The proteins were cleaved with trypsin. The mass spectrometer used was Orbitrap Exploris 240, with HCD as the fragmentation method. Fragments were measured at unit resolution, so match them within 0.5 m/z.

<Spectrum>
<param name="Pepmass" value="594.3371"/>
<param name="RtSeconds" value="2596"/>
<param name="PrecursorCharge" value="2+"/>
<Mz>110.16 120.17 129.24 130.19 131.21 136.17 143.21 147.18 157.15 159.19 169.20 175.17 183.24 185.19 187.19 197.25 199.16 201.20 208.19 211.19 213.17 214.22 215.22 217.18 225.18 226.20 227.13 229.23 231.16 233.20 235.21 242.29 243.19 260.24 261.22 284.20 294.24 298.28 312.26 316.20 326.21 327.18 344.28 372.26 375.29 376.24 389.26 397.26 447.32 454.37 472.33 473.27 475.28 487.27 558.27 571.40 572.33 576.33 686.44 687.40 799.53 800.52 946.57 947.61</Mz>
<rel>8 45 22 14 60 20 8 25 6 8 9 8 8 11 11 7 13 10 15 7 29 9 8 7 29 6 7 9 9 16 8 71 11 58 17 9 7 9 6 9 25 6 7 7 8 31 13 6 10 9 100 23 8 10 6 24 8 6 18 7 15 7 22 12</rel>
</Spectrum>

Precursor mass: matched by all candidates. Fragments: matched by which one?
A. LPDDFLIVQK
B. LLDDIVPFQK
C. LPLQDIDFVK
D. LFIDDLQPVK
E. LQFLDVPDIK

Choice E, LQFLDVPDIK.

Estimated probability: 0.99
Annotation: 147.18 is y1 | 260.24 is y2 | 375.29 is y3 | 472.33 is y4 | 571.40 is y5 | 686.44 is y6 | 799.53 is y7 | 946.57 is y8 | 389.26 is b3 | 129.24 is y1-H2O | 454.37 is y4-H2O | 225.18 is b2-NH3 | 372.26 is b3-NH3 | 242.29 is b2 or y2-H2O | 120.17 is Imm-F | 473.27 is y4+i | 572.33 is y5+i | 687.40 is y6+i | 800.52 is y7+i | 947.61 is y8+i